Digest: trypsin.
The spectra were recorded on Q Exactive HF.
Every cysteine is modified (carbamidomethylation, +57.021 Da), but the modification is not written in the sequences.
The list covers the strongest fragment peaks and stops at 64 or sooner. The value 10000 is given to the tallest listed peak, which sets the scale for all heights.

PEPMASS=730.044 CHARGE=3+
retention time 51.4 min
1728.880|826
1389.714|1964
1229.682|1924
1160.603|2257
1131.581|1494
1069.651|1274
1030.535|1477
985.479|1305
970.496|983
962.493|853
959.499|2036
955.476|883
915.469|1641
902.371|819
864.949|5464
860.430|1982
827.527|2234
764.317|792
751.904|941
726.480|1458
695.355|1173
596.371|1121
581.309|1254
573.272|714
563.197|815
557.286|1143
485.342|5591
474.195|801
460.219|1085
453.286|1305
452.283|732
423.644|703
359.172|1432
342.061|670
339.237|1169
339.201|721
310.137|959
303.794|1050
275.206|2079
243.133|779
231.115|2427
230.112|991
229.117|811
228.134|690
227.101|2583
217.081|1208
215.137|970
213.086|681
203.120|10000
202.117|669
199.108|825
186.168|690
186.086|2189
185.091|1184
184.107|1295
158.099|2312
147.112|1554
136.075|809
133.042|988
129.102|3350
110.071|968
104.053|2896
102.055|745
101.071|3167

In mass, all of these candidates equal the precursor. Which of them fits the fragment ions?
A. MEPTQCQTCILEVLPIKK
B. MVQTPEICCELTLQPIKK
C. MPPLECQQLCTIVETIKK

Best fit: B
Ion matches (b and y): 3 for A, 16 for B and 2 for C.

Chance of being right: 99%
Peak identities:
101.071 → Q immonium
102.055 → E immonium
104.053 → M immonium
129.102 → y1-H2O
133.042 → C(cam) immonium
147.112 → y1
199.108 → internal TP
202.117 → internal QT-CO
203.120 → a2
215.137 → internal LT
227.101 → internal PE
228.134 → internal VQ
230.112 → internal QT
231.115 → b2
243.133 → internal EI
275.206 → y2
339.201 → internal LQP
339.237 → internal PIK
359.172 → b3
452.283 → internal LQPI
460.219 → b4
485.342 → y4
596.371 → y5-NH3
695.355 → y11²⁺
726.480 → y6
751.904 → y12²⁺
827.527 → y7
864.949 → y14²⁺
915.469 → y15²⁺
970.496 → y16-H2O²⁺
1069.651 → y9
1229.682 → y10
1389.714 → y11
1728.880 → y14